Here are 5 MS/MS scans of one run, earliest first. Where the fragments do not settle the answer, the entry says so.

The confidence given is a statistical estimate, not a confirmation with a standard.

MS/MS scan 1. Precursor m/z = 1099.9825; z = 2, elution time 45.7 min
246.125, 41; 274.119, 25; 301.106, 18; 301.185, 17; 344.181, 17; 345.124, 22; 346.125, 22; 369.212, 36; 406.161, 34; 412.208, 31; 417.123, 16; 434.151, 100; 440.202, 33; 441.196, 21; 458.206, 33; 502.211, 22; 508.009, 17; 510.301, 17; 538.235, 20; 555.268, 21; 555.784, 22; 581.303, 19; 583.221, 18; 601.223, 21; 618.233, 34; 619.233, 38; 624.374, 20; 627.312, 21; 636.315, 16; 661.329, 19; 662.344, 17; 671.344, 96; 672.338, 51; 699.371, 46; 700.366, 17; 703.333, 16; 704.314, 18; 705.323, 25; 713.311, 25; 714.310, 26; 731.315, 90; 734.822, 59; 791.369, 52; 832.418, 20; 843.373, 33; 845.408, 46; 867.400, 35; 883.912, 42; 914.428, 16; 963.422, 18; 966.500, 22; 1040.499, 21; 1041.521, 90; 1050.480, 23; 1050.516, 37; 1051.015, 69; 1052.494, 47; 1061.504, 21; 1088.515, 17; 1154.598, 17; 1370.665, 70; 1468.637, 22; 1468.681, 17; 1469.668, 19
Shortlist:
* C(cam)IC(cam)PSLPYS(ph)PVSSPQSSPR (prob. 0.90)
Intensity explained: 43%
Matched peaks:
246.125, 41 <a_2>; 274.119, 25 <b_2>; 301.106, 18 <?>; 301.185, 17 <?>; 344.181, 17 <?>; 345.124, 22 <?>; 346.125, 22 <?>; 369.212, 36 <?>; 406.161, 34 <a_3>; 412.208, 31 <?>; 417.123, 16 <?>; 434.151, 100 <b_3>; 440.202, 33 <?>; 441.196, 21 <?>; 458.206, 33 <int IC(cam)PS>; 502.211, 22 <?>; 508.009, 17 <?>; 510.301, 17 <?>; 538.235, 20 <?>; 555.268, 21 <?>; 555.784, 22 <y_11-H3PO4²⁺>; 581.303, 19 <?>; 583.221, 18 <?>; 601.223, 21 <?>; 618.233, 34 <b_5>; 619.233, 38 <?>; 624.374, 20 <?>; 627.312, 21 <?>; 636.315, 16 <?>; 661.329, 19 <?>; 662.344, 17 <?>; 671.344, 96 <y_6>; 672.338, 51 <?>; 699.371, 46 <?>; 700.366, 17 <?>; 703.333, 16 <?>; 704.314, 18 <?>; 705.323, 25 <?>; 713.311, 25 <b_6-H2O>; 714.310, 26 <?>; 731.315, 90 <b_6>; 734.822, 59 <y_13²⁺>; 791.369, 52 <y_14²⁺>; 832.418, 20 <?>; 843.373, 33 <?>; 845.408, 46 <y_8>; 867.400, 35 <?>; 883.912, 42 <?>; 914.428, 16 <y_17-H3PO4²⁺>; 963.422, 18 <y_17²⁺>; 966.500, 22 <?>; 1040.499, 21 <?>; 1041.521, 90 <y_10>; 1050.480, 23 <?>; 1050.516, 37 <?>; 1051.015, 69 <?>; 1052.494, 47 <?>; 1061.504, 21 <?>; 1088.515, 17 <?>; 1154.598, 17 <?>; 1370.665, 70 <y_13-H3PO4>; 1468.637, 22 <y_13>; 1468.681, 17 <?>; 1469.668, 19 <?>

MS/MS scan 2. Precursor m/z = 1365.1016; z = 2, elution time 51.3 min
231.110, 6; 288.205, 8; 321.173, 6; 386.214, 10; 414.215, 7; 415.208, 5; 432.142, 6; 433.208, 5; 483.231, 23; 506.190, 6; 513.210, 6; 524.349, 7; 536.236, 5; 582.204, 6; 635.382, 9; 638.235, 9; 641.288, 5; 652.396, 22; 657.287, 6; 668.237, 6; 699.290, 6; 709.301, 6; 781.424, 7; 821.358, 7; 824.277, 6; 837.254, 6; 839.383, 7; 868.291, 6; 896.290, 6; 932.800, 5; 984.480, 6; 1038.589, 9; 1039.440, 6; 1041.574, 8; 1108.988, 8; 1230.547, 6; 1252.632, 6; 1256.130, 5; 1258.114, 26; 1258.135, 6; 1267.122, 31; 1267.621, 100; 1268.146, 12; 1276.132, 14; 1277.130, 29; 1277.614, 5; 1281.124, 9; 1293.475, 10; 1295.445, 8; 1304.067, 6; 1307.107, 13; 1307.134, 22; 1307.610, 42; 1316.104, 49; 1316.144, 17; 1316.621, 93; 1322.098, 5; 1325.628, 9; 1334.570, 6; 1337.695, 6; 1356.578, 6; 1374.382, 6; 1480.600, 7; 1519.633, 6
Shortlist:
* RQES(ph)SS(ph)SLEMPSGVALEEGAHVLR (prob. 0.25)
* RQES(ph)SSS(ph)LEMPSGVALEEGAHVLR (prob. 0.25)
* RQES(ph)S(ph)SSLEMPSGVALEEGAHVLR (prob. 0.15)
* RQESS(ph)SS(ph)LEMPSGVALEEGAHVLR (prob. 0.05)
The fragments leave the site open.
Matched peaks for the first candidate:
231.110, 6 <?>; 288.205, 8 <y_2>; 321.173, 6 <?>; 386.214, 10 <a_3>; 414.215, 7 <b_3>; 415.208, 5 <?>; 432.142, 6 <?>; 433.208, 5 <?>; 483.231, 23 <b_4-H3PO4>; 506.190, 6 <?>; 513.210, 6 <?>; 524.349, 7 <?>; 536.236, 5 <?>; 582.204, 6 <?>; 635.382, 9 <?>; 638.235, 9 <?>; 641.288, 5 <?>; 652.396, 22 <y_6>; 657.287, 6 <?>; 668.237, 6 <b_5>; 699.290, 6 <?>; 709.301, 6 <?>; 781.424, 7 <y_7>; 821.358, 7 <?>; 824.277, 6 <?>; 837.254, 6 <?>; 839.383, 7 <?>; 868.291, 6 <?>; 896.290, 6 <?>; 932.800, 5 <?>; 984.480, 6 <?>; 1038.589, 9 <?>; 1039.440, 6 <?>; 1041.574, 8 <?>; 1108.988, 8 <?>; 1230.547, 6 <?>; 1252.632, 6 <?>; 1256.130, 5 <?>; 1258.114, 26 <?>; 1258.135, 6 <?>; 1267.122, 31 <?>; 1267.621, 100 <?>; 1268.146, 12 <?>; 1276.132, 14 <?>; 1277.130, 29 <?>; 1277.614, 5 <?>; 1281.124, 9 <?>; 1293.475, 10 <?>; 1295.445, 8 <b_10>; 1304.067, 6 <?>; 1307.107, 13 <?>; 1307.134, 22 <?>; 1307.610, 42 <?>; 1316.104, 49 <prec-H3PO4²⁺>; 1316.144, 17 <?>; 1316.621, 93 <?>; 1322.098, 5 <?>; 1325.628, 9 <?>; 1334.570, 6 <?>; 1337.695, 6 <y_13>; 1356.578, 6 <prec-NH3²⁺>; 1374.382, 6 <?>; 1480.600, 7 <?>; 1519.633, 6 <?>

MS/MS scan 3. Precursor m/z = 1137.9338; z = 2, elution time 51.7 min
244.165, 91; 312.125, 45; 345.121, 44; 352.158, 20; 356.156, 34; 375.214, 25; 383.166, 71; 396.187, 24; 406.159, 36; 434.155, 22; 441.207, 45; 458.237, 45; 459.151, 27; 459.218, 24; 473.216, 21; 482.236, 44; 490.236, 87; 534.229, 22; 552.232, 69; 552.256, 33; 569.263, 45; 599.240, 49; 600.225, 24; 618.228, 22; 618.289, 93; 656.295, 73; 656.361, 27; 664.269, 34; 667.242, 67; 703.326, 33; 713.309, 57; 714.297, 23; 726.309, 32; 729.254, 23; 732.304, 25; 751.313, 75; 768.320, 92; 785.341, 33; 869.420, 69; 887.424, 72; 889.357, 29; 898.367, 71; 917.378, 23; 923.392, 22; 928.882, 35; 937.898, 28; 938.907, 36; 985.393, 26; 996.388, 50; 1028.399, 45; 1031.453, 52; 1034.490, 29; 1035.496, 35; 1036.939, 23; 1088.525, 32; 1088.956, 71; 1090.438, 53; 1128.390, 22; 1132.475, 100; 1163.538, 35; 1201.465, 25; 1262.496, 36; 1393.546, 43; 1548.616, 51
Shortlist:
* S(ph)VASNQSEMEFSS(ph)LQDMPK (prob. 0.45)
* SVASNQS(ph)EMEFSS(ph)LQDMPK (prob. 0.20)
* SVAS(ph)NQSEMEFSS(ph)LQDMPK (prob. 0.15)
* S(ph)VASNQSEMEFS(ph)SLQDMPK (prob. 0.10)
The fragments leave the site open.
Matched peaks for the first candidate:
244.165, 91 <y_2>; 312.125, 45 <?>; 345.121, 44 <?>; 352.158, 20 <?>; 356.156, 34 <?>; 375.214, 25 <?>; 383.166, 71 <?>; 396.187, 24 <?>; 406.159, 36 <?>; 434.155, 22 <?>; 441.207, 45 <b_5-H3PO4>; 458.237, 45 <?>; 459.151, 27 <?>; 459.218, 24 <?>; 473.216, 21 <?>; 482.236, 44 <?>; 490.236, 87 <y_4>; 534.229, 22 <?>; 552.232, 69 <?>; 552.256, 33 <?>; 569.263, 45 <b_6-H3PO4>; 599.240, 49 <?>; 600.225, 24 <?>; 618.228, 22 <?>; 618.289, 93 <y_5>; 656.295, 73 <b_7-H3PO4>; 656.361, 27 <?>; 664.269, 34 <?>; 667.242, 67 <b_6>; 703.326, 33 <?>; 713.309, 57 <?>; 714.297, 23 <?>; 726.309, 32 <?>; 729.254, 23 <?>; 732.304, 25 <?>; 751.313, 75 <?>; 768.320, 92 <?>; 785.341, 33 <b_8-H3PO4>; 869.420, 69 <?>; 887.424, 72 <y_8-H3PO4>; 889.357, 29 <?>; 898.367, 71 <y_7>; 917.378, 23 <?>; 923.392, 22 <?>; 928.882, 35 <?>; 937.898, 28 <?>; 938.907, 36 <?>; 985.393, 26 <y_8>; 996.388, 50 <y_17-NH3²⁺>; 1028.399, 45 <?>; 1031.453, 52 <?>; 1034.490, 29 <y_9-H3PO4>; 1035.496, 35 <y_9-H3PO4 iso1>; 1036.939, 23 <?>; 1088.525, 32 <?>; 1088.956, 71 <prec-H3PO4²⁺>; 1090.438, 53 <?>; 1128.390, 22 <?>; 1132.475, 100 <y_9>; 1163.538, 35 <y_10-H3PO4>; 1201.465, 25 <?>; 1262.496, 36 <?>; 1393.546, 43 <?>; 1548.616, 51 <?>

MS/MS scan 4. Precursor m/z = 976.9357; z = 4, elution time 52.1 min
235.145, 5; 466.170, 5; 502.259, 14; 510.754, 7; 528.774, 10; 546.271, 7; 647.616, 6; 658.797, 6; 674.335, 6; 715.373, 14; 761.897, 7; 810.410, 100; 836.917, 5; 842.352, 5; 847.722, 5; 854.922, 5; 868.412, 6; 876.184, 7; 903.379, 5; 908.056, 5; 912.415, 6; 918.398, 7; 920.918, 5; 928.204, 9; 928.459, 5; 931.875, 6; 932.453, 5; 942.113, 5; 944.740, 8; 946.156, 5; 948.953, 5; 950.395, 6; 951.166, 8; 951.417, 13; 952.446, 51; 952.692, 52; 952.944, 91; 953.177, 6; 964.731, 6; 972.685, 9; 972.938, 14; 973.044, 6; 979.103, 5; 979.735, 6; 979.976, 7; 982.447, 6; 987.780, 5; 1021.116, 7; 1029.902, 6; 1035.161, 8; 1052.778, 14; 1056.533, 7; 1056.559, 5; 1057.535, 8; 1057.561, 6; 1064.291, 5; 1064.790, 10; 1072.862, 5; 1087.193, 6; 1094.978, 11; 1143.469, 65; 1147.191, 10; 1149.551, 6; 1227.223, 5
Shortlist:
* NIS(ph)AGSLGSLLGHHHGQGAES(ph)DPHVTEPLMGGVPETR (prob. 0.20)
* NISAGS(ph)LGSLLGHHHGQGAES(ph)DPHVTEPLMGGVPETR (prob. 0.10)
* NISAGSLGS(ph)LLGHHHGQGAES(ph)DPHVTEPLMGGVPETR (prob. 0.05)
* NIS(ph)AGSLGS(ph)LLGHHHGQGAESDPHVTEPLMGGVPETR (prob. 0.05)
The fragments leave the site open.
Matched peaks for the first candidate:
235.145, 5 <?>; 466.170, 5 <b_4>; 502.259, 14 <y_4>; 510.754, 7 <?>; 528.774, 10 <y_10²⁺>; 546.271, 7 <?>; 647.616, 6 <?>; 658.797, 6 <?>; 674.335, 6 <?>; 715.373, 14 <y_7>; 761.897, 7 <y_14²⁺>; 810.410, 100 <y_15²⁺>; 836.917, 5 <?>; 842.352, 5 <?>; 847.722, 5 <?>; 854.922, 5 <?>; 868.412, 6 <?>; 876.184, 7 <?>; 903.379, 5 <?>; 908.056, 5 <?>; 912.415, 6 <?>; 918.398, 7 <?>; 920.918, 5 <?>; 928.204, 9 <?>; 928.459, 5 <?>; 931.875, 6 <?>; 932.453, 5 <?>; 942.113, 5 <?>; 944.740, 8 <?>; 946.156, 5 <?>; 948.953, 5 <?>; 950.395, 6 <b_27³⁺>; 951.166, 8 <?>; 951.417, 13 <y_17²⁺>; 952.446, 51 <prec-H3PO4⁴⁺>; 952.692, 52 <prec-H3PO4⁴⁺ iso1>; 952.944, 91 <prec-H3PO4⁴⁺ iso2>; 953.177, 6 <?>; 964.731, 6 <?>; 972.685, 9 <prec-NH3⁴⁺>; 972.938, 14 <prec-NH3⁴⁺ iso1>; 973.044, 6 <?>; 979.103, 5 <?>; 979.735, 6 <?>; 979.976, 7 <?>; 982.447, 6 <?>; 987.780, 5 <?>; 1021.116, 7 <?>; 1029.902, 6 <?>; 1035.161, 8 <?>; 1052.778, 14 <?>; 1056.533, 7 <?>; 1056.559, 5 <y_10>; 1057.535, 8 <?>; 1057.561, 6 <y_10 iso1>; 1064.291, 5 <?>; 1064.790, 10 <?>; 1072.862, 5 <?>; 1087.193, 6 <?>; 1094.978, 11 <?>; 1143.469, 65 <b_22²⁺>; 1147.191, 10 <y_33³⁺>; 1149.551, 6 <?>; 1227.223, 5 <?>

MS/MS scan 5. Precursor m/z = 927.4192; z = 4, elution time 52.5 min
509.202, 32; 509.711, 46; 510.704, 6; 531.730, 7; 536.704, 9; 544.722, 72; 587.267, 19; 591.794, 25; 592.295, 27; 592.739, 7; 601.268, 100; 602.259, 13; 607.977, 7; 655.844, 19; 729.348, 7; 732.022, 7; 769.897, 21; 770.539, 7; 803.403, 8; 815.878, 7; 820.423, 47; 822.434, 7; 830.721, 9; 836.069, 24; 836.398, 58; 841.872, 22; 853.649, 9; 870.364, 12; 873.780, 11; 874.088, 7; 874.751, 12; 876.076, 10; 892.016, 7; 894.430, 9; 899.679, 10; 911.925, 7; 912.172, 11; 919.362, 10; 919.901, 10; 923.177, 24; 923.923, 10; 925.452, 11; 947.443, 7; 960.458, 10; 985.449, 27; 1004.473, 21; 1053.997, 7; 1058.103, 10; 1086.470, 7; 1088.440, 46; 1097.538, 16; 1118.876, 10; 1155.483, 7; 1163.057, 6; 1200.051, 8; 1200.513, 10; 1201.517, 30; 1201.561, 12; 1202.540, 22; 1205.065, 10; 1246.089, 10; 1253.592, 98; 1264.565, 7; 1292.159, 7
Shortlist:
* HNLFEDNM(ox)ALPSES(ph)VSSLTDLKPPTGSNQASPAR (prob. 0.50)
* HNLFEDNM(ox)ALPS(ph)ESVSSLTDLKPPTGSNQASPAR (prob. 0.15)
* HNLFEDNM(ox)ALPSESVS(ph)SLTDLKPPTGSNQASPAR (prob. 0.15)
* HNLFEDNM(ox)ALPSESVSS(ph)LTDLKPPTGSNQASPAR (prob. 0.10)
The fragments leave the site open.
Matched peaks for the first candidate:
509.202, 32 <b_8²⁺>; 509.711, 46 <?>; 510.704, 6 <?>; 531.730, 7 <?>; 536.704, 9 <?>; 544.722, 72 <b_9²⁺>; 587.267, 19 <?>; 591.794, 25 <y_12²⁺>; 592.295, 27 <y_12²⁺ iso1>; 592.739, 7 <?>; 601.268, 100 <b_10²⁺>; 602.259, 13 <?>; 607.977, 7 <?>; 655.844, 19 <y_13²⁺>; 729.348, 7 <?>; 732.022, 7 <?>; 769.897, 21 <y_15²⁺>; 770.539, 7 <?>; 803.403, 8 <?>; 815.878, 7 <?>; 820.423, 47 <y_16²⁺>; 822.434, 7 <?>; 830.721, 9 <?>; 836.069, 24 <y_24³⁺>; 836.398, 58 <y_24³⁺ iso1>; 841.872, 22 <b_15-H3PO4²⁺>; 853.649, 9 <?>; 870.364, 12 <b_7>; 873.780, 11 <?>; 874.088, 7 <?>; 874.751, 12 <?>; 876.076, 10 <?>; 892.016, 7 <?>; 894.430, 9 <?>; 899.679, 10 <?>; 911.925, 7 <?>; 912.172, 11 <?>; 919.362, 10 <?>; 919.901, 10 <?>; 923.177, 24 <prec-NH3⁴⁺>; 923.923, 10 <?>; 925.452, 11 <?>; 947.443, 7 <?>; 960.458, 10 <?>; 985.449, 27 <b_18-H3PO4²⁺>; 1004.473, 21 <?>; 1053.997, 7 <?>; 1058.103, 10 <?>; 1086.470, 7 <?>; 1088.440, 46 <b_9>; 1097.538, 16 <?>; 1118.876, 10 <?>; 1155.483, 7 <?>; 1163.057, 6 <?>; 1200.051, 8 <?>; 1200.513, 10 <?>; 1201.517, 30 <b_10>; 1201.561, 12 <?>; 1202.540, 22 <?>; 1205.065, 10 <y_23²⁺>; 1246.089, 10 <?>; 1253.592, 98 <y_24²⁺>; 1264.565, 7 <?>; 1292.159, 7 <?>

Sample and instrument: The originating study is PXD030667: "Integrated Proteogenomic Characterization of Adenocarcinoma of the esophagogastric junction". The sample under study is from Homo sapiens. enzyme=trypsin. MS/MS acquired on autoflex.